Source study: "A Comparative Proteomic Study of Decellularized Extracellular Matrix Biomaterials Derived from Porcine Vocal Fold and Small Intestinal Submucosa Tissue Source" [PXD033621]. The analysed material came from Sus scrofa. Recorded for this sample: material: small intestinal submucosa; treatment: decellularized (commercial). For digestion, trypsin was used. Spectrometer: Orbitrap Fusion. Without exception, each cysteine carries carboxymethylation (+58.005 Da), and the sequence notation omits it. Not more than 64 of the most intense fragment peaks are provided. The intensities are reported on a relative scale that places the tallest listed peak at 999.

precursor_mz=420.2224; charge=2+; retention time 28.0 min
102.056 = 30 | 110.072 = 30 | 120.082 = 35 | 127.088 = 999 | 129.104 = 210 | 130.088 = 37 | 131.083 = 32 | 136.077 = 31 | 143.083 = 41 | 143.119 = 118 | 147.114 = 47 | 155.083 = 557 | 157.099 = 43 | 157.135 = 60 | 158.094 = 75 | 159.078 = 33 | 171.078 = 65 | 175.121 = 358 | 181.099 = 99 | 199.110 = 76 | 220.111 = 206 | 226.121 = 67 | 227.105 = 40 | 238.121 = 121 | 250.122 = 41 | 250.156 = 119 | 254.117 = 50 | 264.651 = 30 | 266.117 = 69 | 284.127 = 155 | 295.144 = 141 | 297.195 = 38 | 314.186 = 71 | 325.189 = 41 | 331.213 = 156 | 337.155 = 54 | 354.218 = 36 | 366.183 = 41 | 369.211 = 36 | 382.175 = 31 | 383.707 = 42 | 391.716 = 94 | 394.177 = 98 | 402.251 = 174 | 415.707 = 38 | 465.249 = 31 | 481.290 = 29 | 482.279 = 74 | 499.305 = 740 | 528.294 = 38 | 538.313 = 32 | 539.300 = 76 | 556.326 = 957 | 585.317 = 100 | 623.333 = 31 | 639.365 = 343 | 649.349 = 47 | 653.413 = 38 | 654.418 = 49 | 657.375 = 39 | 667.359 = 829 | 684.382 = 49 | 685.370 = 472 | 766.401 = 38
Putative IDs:
- GPT(fo)GPAGVR | very likely
- (fo)-GPTGPAGVR | long shot
These differ only in where the modification sits.
Mods: formylation on T3; Formula: C35H58N12O12; Protein: Collagen type I alpha 2 chain (COL1A2, A0A8W4FM91); Observed mass: 838.430 Da
Peak annotations for the leading candidate:
175.12 → y1
331.21 → y3
402.25 → y4
499.31 → y5
250.16 → y5(2+)
556.33 → y6
685.37 → y7
391.72 → y8(2+)
155.08 → b2
284.13 → b3
158.09 → y1-17
314.19 → y3-17
482.28 → y5-17
539.30 → y6-17
667.36 → y7-18
266.12 → b3-18
127.09 → a2
129.10 → int(GV-28)
157.10 → int(GV)
199.11 → int(PT(fo)-28)
226.12 → int(GPA)
227.11 → int(PT(fo))
325.19 → int(PAGV)